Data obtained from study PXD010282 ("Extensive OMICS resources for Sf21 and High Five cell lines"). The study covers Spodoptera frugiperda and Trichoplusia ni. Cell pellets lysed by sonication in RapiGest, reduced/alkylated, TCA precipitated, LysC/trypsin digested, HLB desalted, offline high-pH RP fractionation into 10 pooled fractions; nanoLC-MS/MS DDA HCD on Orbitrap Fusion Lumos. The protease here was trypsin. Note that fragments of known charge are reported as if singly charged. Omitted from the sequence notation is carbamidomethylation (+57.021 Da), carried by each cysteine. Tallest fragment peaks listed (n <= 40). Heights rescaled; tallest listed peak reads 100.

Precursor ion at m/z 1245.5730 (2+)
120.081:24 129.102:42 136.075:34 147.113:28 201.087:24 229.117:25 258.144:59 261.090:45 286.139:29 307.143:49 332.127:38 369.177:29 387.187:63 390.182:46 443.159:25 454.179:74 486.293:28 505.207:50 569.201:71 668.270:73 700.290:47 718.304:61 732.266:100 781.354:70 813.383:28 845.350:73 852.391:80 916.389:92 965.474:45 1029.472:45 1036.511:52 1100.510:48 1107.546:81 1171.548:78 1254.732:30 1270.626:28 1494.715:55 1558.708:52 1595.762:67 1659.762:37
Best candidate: TGVEMEALTGCAVAALALYDM[+15.9949]CK
Estimated probability: 99%
Modified residues: oxidation on M21
Elemental formula: C104H172N26O36S4
Cleavages seen: 16 of 22
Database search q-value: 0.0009
Order not fixed by the main ion series: T1-V3, M5-A7, G10-A12
Ions assigned: 129.102 is y1-H2O | 136.075 is Imm-Y | 147.113 is y1 | 201.087 is int EA | 229.117 is int VE | 258.144 is b3 | 261.090 is int EM | 286.139 is int GVE | 307.143 is y2 | 332.127 is int MEA | 369.177 is b4-H2O | 387.187 is b4 | 390.182 is y3-CH4SO | 454.179 is y3 | 505.207 is y4-CH4SO | 569.201 is y4 | 668.270 is y5-CH4SO | 700.290 is b7-H2O | 718.304 is b7 | 732.266 is y5 | 781.354 is y6-CH4SO | 813.383 is b8-H2O | 845.350 is y6 | 852.391 is y7-CH4SO | 916.389 is y7 | 965.474 is y8-CH4SO | 1029.472 is y8 | 1036.511 is y9-CH4SO | 1100.510 is y9 | 1107.546 is y10-CH4SO | 1171.548 is y10 | 1270.626 is y11 | 1494.715 is y14-CH4SO | 1558.708 is y14 | 1595.762 is y15-CH4SO | 1659.762 is y15